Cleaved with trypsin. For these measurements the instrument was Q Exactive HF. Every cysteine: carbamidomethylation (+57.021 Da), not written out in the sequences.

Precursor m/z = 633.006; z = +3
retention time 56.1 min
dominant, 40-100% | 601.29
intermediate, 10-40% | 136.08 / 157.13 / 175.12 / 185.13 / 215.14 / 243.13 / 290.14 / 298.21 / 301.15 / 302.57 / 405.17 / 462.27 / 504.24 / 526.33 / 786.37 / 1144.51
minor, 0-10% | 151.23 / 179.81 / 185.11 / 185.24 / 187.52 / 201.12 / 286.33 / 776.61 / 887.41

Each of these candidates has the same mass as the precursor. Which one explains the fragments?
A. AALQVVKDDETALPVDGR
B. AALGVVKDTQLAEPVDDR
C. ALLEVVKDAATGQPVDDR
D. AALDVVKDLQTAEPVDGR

(C)
b and y ions matched in the spectrum: 1 for A, 6 for B, 12 for C and 1 for D.

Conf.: almost certain
Peaks accounted for:
mz,ion
157.13,a2
175.12,y1
185.13,b2
215.14,int(LE-CO)
243.13,int(LE)
290.14,y2
298.21,b3
301.15,y5++
405.17,y3
504.24,y4
526.33,b5
601.29,y5
786.37,y7
887.41,y8
1144.51,y11